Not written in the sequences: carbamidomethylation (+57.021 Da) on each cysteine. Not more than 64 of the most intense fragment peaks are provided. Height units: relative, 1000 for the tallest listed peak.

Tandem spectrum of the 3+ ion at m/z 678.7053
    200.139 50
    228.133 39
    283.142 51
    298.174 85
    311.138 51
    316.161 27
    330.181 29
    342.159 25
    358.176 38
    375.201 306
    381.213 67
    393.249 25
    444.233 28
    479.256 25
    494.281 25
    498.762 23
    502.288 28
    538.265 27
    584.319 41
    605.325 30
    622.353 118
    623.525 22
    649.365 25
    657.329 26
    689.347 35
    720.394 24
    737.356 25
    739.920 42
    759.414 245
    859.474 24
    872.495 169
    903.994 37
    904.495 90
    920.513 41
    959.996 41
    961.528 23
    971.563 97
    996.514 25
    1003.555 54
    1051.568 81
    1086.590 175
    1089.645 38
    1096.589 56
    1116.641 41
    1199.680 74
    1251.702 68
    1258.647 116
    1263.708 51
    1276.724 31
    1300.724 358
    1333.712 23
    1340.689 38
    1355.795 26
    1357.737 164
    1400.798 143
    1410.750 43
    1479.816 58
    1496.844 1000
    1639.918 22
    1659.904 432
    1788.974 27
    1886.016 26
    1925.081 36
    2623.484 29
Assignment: NLFYPVTLDVLHQIFSK (99%)
Elemental formula: C98H148N22O25 | Monoisotopic mass: 2033.0986 Da | Intensity explained: 67% | Bonds covered: 11 of 16 | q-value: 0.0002 | Source protein: Polypyrimidine tract-binding protein 1 (Ptbp1, P17225) | Position in protein: 189-205 | Protein's organism: Mus musculus | Measured neutral mass: 2033.094 Da | Termini: one end was not made by the enzyme
Fragment annotation:
200.14  a2
228.13  b2
283.14  internal FY-28
298.17  internal PVT
311.14  internal FY
358.18  b3-17
375.20  b3
381.21  y3
538.27  b4
605.33  y5-17
622.35  y5
739.92  y13-18^2+
759.41  y6
872.50  y7
903.99  y15^2+
971.56  y8
1086.59  y9
1199.68  y10
1300.72  y11
1479.82  y13-17
1496.84  y13
1659.90  y14
1788.97  y15-18

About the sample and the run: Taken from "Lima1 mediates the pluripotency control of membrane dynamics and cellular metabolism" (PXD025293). Source species: Mus musculus. Experimental condition: treatment: proximity-dependent biotinylation of Lima1 interactors; extract: anti-biotin antibody enrichment of biotinylated peptides. Digestion: trypsin. MS instrument: timsTOF Pro. Fragment m/z values are singly charged equivalents where a charge could be assigned, and as recorded otherwise.